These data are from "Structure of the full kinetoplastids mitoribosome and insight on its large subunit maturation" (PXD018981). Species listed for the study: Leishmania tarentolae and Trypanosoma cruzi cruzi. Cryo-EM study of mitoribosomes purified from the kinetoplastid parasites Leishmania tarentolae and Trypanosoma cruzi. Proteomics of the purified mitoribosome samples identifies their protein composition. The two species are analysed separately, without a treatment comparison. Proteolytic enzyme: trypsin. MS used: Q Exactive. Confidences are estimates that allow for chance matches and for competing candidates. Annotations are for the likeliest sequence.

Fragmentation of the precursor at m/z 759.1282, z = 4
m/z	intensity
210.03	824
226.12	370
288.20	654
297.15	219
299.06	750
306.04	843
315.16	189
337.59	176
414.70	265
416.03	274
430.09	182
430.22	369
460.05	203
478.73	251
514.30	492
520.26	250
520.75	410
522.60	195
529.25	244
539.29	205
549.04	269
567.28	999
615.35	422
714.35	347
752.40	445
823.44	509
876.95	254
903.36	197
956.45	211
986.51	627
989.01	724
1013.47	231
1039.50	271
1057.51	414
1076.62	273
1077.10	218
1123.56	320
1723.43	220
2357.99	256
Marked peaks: 226.12 = internal PQ; 288.20 = y2; 297.15 = internal PQA; 414.70 = b7^2; 430.22 = b4; 478.73 = b8^2; 514.30 = y4; 529.25 = b9^2; 539.29 = a5; 567.28 = b5; 615.35 = y5; 714.35 = b6; 752.40 = y6; 823.44 = y7; 956.45 = b8; 986.51 = y8; 989.01 = y18^2; 1039.50 = b9-18; 1123.56 = y9
Putative peptide: RMAAHFNQTPQANSLAATHYAHTPELR (99%)
Modified residues: none | Molecular formula: C131H201N43O39S | Mass error: +1.6 ppm | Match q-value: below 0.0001 | Source protein: Uncharacterized protein (LtaPh_0805500, A0A640KEM1) | Protein positions: 44-70 | Taxon: Leishmania tarentolae | Measured neutral mass: 3032.484 Da